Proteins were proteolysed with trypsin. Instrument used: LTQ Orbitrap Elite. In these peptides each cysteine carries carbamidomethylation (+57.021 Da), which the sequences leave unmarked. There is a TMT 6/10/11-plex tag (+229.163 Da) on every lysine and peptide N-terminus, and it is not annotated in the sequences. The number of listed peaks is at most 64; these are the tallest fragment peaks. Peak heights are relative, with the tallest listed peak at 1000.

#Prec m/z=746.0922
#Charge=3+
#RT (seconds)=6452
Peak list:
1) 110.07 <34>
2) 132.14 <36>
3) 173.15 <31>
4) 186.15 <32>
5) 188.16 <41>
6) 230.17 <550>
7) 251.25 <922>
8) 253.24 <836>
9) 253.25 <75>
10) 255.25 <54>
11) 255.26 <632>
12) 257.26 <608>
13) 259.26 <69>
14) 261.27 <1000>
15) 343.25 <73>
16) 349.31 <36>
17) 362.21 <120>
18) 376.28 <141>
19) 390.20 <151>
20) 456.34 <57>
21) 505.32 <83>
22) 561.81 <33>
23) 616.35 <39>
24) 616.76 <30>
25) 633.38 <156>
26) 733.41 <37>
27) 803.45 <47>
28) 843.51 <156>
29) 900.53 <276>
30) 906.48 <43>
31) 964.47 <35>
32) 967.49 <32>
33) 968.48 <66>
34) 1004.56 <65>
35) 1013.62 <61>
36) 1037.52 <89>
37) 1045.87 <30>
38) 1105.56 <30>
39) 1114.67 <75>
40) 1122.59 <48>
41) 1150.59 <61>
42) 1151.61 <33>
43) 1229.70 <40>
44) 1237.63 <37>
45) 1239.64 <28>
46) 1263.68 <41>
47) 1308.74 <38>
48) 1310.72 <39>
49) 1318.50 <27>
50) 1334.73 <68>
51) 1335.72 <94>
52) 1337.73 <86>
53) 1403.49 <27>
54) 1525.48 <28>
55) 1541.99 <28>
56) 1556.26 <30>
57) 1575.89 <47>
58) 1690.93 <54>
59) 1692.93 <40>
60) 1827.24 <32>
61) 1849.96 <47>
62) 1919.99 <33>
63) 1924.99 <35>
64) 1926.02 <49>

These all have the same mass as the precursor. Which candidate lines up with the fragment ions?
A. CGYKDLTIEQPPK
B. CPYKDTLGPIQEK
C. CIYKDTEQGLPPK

CPYKDTLGPIQEK, labeled B. Per candidate, the matched b and y ions number 2 for A, 11 for B and 2 for C.

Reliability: 99%
Interpreted peaks:
ion	m/z
intact tag	230.17
a1	362.21
y1	376.28
b1	390.20
y2	505.32
b5^2	561.81
y3-17	616.35
y3	633.38
y5	843.51
y6	900.53
y7	1013.62
y8	1114.67
b5	1122.59
y9	1229.70